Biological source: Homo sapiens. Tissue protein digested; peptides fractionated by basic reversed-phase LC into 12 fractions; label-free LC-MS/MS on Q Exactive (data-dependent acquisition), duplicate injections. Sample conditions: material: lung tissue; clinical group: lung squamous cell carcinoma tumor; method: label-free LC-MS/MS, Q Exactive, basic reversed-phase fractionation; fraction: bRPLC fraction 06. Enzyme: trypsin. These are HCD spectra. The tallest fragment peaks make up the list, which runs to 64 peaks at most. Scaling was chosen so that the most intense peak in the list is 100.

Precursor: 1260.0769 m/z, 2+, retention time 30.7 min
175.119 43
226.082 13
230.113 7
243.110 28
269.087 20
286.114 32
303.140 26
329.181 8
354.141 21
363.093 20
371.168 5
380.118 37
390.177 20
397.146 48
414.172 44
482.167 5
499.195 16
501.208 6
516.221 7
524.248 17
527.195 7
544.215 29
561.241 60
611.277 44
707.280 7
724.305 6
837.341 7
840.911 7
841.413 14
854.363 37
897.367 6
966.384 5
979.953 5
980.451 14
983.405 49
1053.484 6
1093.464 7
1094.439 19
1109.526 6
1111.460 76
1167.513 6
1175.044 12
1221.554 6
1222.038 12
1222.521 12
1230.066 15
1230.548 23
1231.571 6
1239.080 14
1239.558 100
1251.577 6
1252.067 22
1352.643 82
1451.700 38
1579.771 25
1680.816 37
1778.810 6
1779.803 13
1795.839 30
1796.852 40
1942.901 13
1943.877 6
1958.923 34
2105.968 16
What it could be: {"[Carbamyl]-QNQFYDTQVIKQENESGYER": "99%"}
Modified residues: carbamylation on the N-terminus
Elemental formula: C107H159N31O40
Calculated mass: 2518.1361 Da
Precursor error: +1.3 ppm
Matched intensity: 76%
Cleavages seen: 16 of 19
From protein: Heterogeneous nuclear ribonucleoprotein U-like protein 1 (HNRNPUL1, Q9BUJ2)
Stretches of unproven order: Q1-N2, G17-E19
Interpreted peaks: y1+ 175.119; y4+ 524.248; y5+ 611.277; y7+ 854.363; y8+ 983.405; y9+ 1111.460; y10+ 1239.558; y11+ 1352.643; y12+ 1451.700; y13+ 1579.771; y14+ 1680.816; y14++ 840.911; y15+ 1795.839; y16+ 1958.923; y16++ 979.953; y17+ 2105.968; y17++ 1053.484; b2+ 286.114; b3+ 414.172; b4+ 561.241; b5+ 724.305; b9+ 1167.513; b14+ 1779.803; y7-NH3+ 837.341; y8-NH3+ 966.384; y9-H2O+ 1093.464; y9-NH3+ 1094.439; y10-H2O+ 1221.554; y10-NH3+ 1222.521; y15-NH3+ 1778.810; b2-NH3+ 269.087; b3-NH3+ 397.146; b4-NH3+ 544.215; b5-NH3+ 707.280; internal TQ 230.113; internal NQ 243.110; internal TQV 329.181; internal NQF 390.177; y15+ M+1 1796.852